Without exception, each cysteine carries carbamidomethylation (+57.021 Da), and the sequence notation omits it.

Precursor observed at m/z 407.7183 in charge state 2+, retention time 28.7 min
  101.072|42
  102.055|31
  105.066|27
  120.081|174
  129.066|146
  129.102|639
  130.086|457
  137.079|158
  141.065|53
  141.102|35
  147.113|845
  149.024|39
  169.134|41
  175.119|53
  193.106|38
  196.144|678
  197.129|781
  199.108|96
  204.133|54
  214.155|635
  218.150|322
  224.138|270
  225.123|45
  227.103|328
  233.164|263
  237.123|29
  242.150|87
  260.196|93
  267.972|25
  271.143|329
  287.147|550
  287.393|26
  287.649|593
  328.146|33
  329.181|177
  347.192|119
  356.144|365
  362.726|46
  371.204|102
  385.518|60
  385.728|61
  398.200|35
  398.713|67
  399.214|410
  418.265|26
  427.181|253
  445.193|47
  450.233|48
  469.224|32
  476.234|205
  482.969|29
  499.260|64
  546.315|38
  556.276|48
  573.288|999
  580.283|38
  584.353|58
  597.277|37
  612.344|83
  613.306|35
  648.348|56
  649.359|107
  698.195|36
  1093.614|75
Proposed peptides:
1. QLPEEAK [99%]
Bonds covered: 5 of 6
Precursor neutral mass: 813.422 Da
Explained peaks: y5 = 573.288, y1 = 147.113, y1-H2O = 129.102, a2 = 214.155, y5^2 = 287.147, y1-NH3 = 130.086, internal PEE = 356.144, internal PE = 227.103, y2 = 218.150, b2-H2O = 224.138, internal PEEA = 427.181, y4 = 476.234, y3-H2O = 329.181, y3 = 347.192, internal PE-CO = 199.108, b2 = 242.150, precursor-H2O^2 = 398.713, b4-H2O = 450.233, b2-NH3 = 225.123, a1 = 101.072, immonium E = 102.055

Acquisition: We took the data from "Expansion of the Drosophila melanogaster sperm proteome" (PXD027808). Sampled organism(s): Drosophila melanogaster. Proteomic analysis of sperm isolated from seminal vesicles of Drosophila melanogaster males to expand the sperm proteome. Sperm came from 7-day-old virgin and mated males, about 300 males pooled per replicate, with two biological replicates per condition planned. The sample was digested using trypsin. The peptides were measured on Q Exactive.